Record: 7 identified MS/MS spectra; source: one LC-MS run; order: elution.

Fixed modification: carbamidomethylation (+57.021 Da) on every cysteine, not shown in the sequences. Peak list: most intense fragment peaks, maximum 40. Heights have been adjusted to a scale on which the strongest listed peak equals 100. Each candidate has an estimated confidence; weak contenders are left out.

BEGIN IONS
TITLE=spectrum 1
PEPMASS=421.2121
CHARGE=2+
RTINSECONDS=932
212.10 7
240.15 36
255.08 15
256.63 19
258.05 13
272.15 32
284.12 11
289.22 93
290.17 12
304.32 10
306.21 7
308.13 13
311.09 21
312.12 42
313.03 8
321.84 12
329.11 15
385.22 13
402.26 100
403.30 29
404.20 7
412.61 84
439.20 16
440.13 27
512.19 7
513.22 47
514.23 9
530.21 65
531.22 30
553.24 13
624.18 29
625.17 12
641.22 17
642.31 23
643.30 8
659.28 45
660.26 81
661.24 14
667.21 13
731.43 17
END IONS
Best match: (pyro)-QAEQLNR
Probability: 99%
Protein match: Uncharacterized protein YtxH (ytxH, P40780) | Residues: 145-151 | Order taken from the database: Q1-A2
Peak identities:
289.22: y2
402.26: y3
530.21: y4
659.28: y5
312.12: b3
440.13: b4
553.24: b5
667.21: b6
272.15: y2-NH3
385.22: y3-NH3
512.19: y4-H2O
642.31: y5-NH3
284.12: a3
412.61: parent-H2O 2+
403.30: y3 iso1
531.22: y4 iso1
643.30: y5-NH3 iso1

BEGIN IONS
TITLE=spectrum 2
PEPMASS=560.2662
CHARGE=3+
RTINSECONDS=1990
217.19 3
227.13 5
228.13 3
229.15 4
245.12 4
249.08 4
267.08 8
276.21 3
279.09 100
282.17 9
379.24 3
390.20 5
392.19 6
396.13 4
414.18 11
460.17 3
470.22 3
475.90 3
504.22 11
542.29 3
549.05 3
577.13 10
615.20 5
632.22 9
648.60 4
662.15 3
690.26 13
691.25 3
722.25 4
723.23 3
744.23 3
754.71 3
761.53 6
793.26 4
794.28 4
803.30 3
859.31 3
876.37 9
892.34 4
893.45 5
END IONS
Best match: EHFYIIDEQNNTR
Probability: 99%
Protein match: Sigma-w pathway protein YsdB (ysdB, P94520) | Residues: 39-51 | Order taken from the database: E1-H2, D7-E8, T12-R13
Peak identities:
276.21: y2
390.20: y3
504.22: y4
632.22: y5
876.37: y7
267.08: b2
414.18: b3
577.13: b4
690.26: b5
803.30: b6
859.31: y7-NH3
249.08: b2-H2O
396.13: b3-H2O
691.25: b5 iso1

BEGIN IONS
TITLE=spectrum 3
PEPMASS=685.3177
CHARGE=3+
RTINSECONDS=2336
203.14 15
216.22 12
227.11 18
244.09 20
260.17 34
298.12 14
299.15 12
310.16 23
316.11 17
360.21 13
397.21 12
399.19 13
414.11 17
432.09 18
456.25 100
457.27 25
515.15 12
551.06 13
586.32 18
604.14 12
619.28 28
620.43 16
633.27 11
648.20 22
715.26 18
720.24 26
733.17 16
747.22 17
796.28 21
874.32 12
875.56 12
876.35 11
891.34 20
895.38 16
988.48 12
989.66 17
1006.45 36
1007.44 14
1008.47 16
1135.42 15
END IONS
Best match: TSNETAEWEDGNTYPVIK
Probability: 99%
Protein match: Large ribosomal subunit protein bL31B (rpmE2, O34967) | Residues: 30-47 | Order taken from the database: T1-E4, T5-A6, D10-N12, P15-V16, I17-K18
Peak identities:
260.17: y2
456.25: y4
619.28: y5
310.16: y5 2+
720.24: y6
1006.45: y9
1135.42: y10
432.09: b4
604.14: b6
733.17: b7
414.11: b4-H2O
515.15: b5-H2O
715.26: b7-H2O
891.34: y8 or a8
457.27: y4 iso1
1007.44: y9 iso1

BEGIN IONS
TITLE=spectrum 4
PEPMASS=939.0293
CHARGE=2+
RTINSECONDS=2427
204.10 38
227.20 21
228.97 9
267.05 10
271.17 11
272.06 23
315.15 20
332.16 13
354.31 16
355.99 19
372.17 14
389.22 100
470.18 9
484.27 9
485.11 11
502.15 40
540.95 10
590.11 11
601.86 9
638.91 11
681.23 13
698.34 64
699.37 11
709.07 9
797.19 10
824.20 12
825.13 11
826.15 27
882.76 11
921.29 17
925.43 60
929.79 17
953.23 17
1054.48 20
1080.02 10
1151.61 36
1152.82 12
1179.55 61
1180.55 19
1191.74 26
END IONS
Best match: LIEDEGGRPLVPVIGQGK
Probability: 99%
Protein match: Uncharacterized protein YxeQ (yxeQ, P54956) | Residues: 55-72 | Order taken from the database: E3-L10, G17-K18
Peak identities:
204.10: y2
332.16: y3
389.22: y4
502.15: y5
698.34: y7
826.15: y16 2+
227.20: b2
540.95: b10 2+
1179.55: b11
638.91: b12 2+
315.15: y3-NH3
372.17: y4-NH3
484.27: y5-H2O
1151.61: a11
929.79: parent-H2O 2+
699.37: y7 iso1
1180.55: b11 iso1

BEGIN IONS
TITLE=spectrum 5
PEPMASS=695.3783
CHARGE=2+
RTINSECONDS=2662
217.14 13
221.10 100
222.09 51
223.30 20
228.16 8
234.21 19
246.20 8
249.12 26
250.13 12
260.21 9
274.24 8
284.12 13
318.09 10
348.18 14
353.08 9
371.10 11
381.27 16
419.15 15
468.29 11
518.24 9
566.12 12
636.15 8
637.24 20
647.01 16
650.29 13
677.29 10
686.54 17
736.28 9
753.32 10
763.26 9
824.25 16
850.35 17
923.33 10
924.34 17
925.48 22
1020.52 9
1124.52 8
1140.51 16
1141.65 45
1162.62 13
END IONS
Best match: QVAAGISIAGFEAR
Probability: 90%
Protein match: HTH-type transcriptional regulator KipR (kipR, P42968) | Residues: 210-223 | Order taken from the database: Q1-V2, G5-I6, A9-E12, A13-R14
Peak identities:
246.20: y2
650.29: y6
763.26: y7
850.35: y8
1020.52: y10
1162.62: y12
353.08: b4-NH3
228.16: b2 or y2-H2O
686.54: parent-H2O 2+

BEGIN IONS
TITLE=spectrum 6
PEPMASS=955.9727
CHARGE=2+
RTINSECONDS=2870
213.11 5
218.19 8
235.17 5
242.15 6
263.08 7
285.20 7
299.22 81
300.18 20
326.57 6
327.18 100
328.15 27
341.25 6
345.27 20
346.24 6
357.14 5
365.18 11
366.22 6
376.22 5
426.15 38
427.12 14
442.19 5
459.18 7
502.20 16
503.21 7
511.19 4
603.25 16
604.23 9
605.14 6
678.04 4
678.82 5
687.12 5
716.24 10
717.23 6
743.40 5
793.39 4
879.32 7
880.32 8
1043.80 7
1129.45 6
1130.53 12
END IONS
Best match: YYVLQDSYYLTHFAK
Probability: 99%
Protein match: Aminopyrimidine aminohydrolase (tenA, P25052) | Residues: 39-53 | Order taken from the database: L4-D6, S7-Y8, A14-K15
Peak identities:
218.19: y2
365.18: y3
502.20: y4
603.25: y5
716.24: y6
879.32: y7
1129.45: y9
743.40: y12 2+
327.18: b2
426.15: b3
299.22: a2
511.19: a4
427.12: b3 iso1
503.21: y4 iso1
717.23: y6 iso1

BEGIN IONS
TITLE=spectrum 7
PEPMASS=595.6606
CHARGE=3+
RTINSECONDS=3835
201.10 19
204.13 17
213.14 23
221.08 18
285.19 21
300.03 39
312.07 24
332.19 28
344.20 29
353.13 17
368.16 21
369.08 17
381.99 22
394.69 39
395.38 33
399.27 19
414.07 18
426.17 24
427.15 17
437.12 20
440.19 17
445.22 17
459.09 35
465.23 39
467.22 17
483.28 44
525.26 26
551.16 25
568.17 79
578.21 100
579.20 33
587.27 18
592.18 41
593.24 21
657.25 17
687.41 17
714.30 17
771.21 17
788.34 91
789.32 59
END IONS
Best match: GIELPDMAGLPVFIGAGK
Probability: 90%
Protein match: Putative hydrolase MhqD (mhqD, O34842) | Residues: 131-148 | Order taken from the database: G1-E3, L4-L10, P11-V12, G15-A16, G17-K18
Peak identities:
204.13: y2
332.19: y4
445.22: y5
592.18: y6
788.34: y8
394.69: y8 2+
300.03: b3
593.24: y6 iso1
789.32: y8 iso1

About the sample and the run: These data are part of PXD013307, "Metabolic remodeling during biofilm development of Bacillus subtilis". Derived from Bacillus subtilis subsp. subtilis NCIB 3610 = ATCC 6051 = DSM 10. Recorded for this sample: strain: NCIB 3610; material: pellicle biofilm cells; time: 32 h. Enzymatic digestion was performed using trypsin. Precursors were fragmented using HCD. Expect fragment mass errors of up to 0.5 m/z.